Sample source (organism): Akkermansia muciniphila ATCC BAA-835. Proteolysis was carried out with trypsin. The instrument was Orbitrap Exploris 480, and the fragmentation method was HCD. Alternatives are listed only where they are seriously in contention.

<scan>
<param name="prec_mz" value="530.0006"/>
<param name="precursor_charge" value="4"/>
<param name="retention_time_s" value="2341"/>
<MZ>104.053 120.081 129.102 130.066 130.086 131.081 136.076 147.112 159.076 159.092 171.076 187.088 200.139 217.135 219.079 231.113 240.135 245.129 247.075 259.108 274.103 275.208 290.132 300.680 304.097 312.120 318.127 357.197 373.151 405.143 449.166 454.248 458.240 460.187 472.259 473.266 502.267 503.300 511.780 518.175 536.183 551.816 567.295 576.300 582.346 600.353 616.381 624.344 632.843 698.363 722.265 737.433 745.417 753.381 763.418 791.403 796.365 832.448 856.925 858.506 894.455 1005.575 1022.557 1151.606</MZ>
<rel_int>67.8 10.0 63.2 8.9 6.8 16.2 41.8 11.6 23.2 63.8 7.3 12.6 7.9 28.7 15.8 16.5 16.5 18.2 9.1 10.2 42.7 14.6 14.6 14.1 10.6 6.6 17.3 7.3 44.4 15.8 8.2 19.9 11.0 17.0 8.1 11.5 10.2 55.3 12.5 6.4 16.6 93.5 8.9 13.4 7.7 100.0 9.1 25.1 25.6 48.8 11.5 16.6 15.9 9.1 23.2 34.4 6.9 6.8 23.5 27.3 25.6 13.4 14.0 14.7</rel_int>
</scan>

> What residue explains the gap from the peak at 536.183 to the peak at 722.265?
The interval measures 186.082 and matches tryptophan (W), residue mass 186.079.

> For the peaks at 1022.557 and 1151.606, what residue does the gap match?
The interval measures 129.049 and matches glutamate (E), residue mass 129.043.

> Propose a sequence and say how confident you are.
TGDMMWMIEKMYPPMKK, probability 0.99

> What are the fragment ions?
y1 (147.112) | y2 (275.208) | y4 (503.300) | y5 (600.353) | y5(2+) (300.680) | y6 (763.418) | y7 (894.455) | y8 (1022.557) | y8(2+) (511.780) | y9 (1151.606) | y9(2+) (576.300) | y10(2+) (632.843) | y11(2+) (698.363) | y12(2+) (791.403) | y13(2+) (856.925) | b2 (159.076) | b3 (274.103) | b4 (405.143) | b5 (536.183) | b6 (722.265) | y1-H2O (129.102) | y1-NH3 (130.086) | y9-H2O(2+) (567.295) | b5-H2O (518.175) | a2 (131.081) | internal MI-CO (217.135) | internal DM-CO (219.079) | internal MI (245.129) | internal DM (247.075) | internal MW-CO (290.132) | internal GDM (304.097) | internal MW (318.127) | internal PMK (357.197) | internal MMW (449.166) | internal PPMK (454.248) | internal MIEK (502.267) | Imm-M (104.053) | Imm-Y (136.076) | Imm-W (159.092)

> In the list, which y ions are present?
y1, y2, y4, y5, y6, y7, y8, y9, y10, y11, y12 and y13.

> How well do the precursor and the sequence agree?
Calc. m/z 529.9995, error +2.1 ppm.

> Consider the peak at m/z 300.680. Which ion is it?
m/z 300.680 is y5(2+): the last 5 residues (PPMKK), charge 2+.